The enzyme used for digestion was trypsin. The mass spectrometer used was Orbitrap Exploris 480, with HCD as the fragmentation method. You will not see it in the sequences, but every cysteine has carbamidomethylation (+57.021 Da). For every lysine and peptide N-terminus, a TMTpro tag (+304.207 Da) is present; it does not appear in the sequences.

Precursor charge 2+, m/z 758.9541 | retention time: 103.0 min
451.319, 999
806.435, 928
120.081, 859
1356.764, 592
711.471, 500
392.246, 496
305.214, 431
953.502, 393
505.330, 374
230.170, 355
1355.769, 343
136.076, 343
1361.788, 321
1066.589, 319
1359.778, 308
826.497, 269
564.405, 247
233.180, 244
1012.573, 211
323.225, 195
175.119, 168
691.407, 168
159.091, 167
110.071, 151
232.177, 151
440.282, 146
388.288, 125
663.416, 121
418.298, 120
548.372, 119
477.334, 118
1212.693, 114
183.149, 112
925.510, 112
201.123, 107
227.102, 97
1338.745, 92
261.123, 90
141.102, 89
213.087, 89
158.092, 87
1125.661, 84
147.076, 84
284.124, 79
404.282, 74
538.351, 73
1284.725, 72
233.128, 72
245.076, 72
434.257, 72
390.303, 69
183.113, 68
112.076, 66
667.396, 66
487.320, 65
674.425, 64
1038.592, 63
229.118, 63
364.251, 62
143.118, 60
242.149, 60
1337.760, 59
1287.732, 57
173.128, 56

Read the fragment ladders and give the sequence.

The uncharged mass of the precursor at m/z 758.9541 (2+) is 1515.894 Da.

The y-ion series, read from the C-terminus, with a start of 19.018 (water plus a proton):
y1 451.319: +432.301 = K(+304.21)
y2 564.405: +113.086 = L/I
y3 711.471: +147.066 = F
y4 826.497: +115.026 = D
y5 1012.573: +186.076 = W
y6 1125.661: +113.088 = L/I
The whole peptide (MH+) lies 391.24 above the last y ion, matching S with the terminal +304.21

Reading the b ions from the N-terminus, with a proton (1.007) as the start:
b1 392.246: +391.239 = S with the terminal +304.21
b2 505.330: +113.084 = L/I
b3 691.407: +186.077 = W
b4 806.435: +115.028 = D
b5 953.502: +147.067 = F
b6 1066.589: +113.087 = L/I
Spacing between the final b ion and MH+ minus water: 432.30 = K(+304.21)

The match is the peptide SLWDFLK. Its calculated mass is 1515.895 Da. These steps cannot tell L from I.

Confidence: 0.99
Matched peaks: y_1 = 451.32 | y_2 = 564.41 | y_3 = 711.47 | y_4 = 826.50 | y_5 = 1012.57 | y_6 = 1125.66 | b_1 = 392.25 | b_2 = 505.33 | b_3 = 691.41 | b_4 = 806.44 | b_5 = 953.50 | b_6 = 1066.59 | b_2-H2O = 487.32 | a_1 = 364.25 | a_2 = 477.33 | a_3 = 663.42 | a_5 = 925.51 | a_6 = 1038.59 | F immonium = 120.08 | W immonium = 159.09 | intact tag = 305.21